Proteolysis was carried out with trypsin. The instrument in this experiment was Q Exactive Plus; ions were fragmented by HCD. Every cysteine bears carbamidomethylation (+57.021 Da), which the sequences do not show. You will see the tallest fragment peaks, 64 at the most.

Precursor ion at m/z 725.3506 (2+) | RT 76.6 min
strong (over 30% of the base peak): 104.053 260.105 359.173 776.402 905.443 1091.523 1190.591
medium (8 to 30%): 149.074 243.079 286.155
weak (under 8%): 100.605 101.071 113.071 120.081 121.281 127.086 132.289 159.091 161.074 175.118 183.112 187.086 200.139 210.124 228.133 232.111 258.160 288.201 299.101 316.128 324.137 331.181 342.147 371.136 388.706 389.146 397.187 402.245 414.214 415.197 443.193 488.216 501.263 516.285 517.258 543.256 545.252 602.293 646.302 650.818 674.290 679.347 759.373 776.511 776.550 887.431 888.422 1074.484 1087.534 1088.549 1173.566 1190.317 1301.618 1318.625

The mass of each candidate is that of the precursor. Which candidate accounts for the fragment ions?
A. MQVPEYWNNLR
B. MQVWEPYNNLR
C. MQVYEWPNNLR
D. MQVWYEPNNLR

Choice B (MQVWEPYNNLR). Matched b and y fragment ions: 8 for A, 14 for B, 8 for C and 10 for D.

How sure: very strong
Peaks accounted for:
- 260.11: b2
- 776.40: y6
- 1091.52: y8
- 1190.59: y9
- 104.05: Imm-M
- 905.44: y7
- 359.17: b3
- 243.08: b2-NH3
- 286.16: int. VW
- 545.25: b4
- 674.29: b5
- 316.13: int. WE
- 175.12: y1
- 415.20: int. VWE
- 759.37: y6-NH3
- 887.43: y7-H2O
- 232.11: a2
- 388.71: y6++
- 159.09: Imm-W
- 228.13: int. QV
- 258.16: int. VW-CO
- 101.07: Imm-Q
- 200.14: int. QV-CO
- 516.29: y4
- 342.15: b3-NH3
- 517.26: a4
- 402.25: y3
- 1301.62: y10-NH3
- 679.35: y5
- 397.19: int. VWE-H2O
- 543.26: int. QVWE
- 888.42: y7-NH3
- 288.20: y2
- 1173.57: y9-NH3
- 650.82: y10-H2O++
- 331.18: a3
- 602.29: int. PYNNL
- 414.21: int. QVW
- 646.30: a5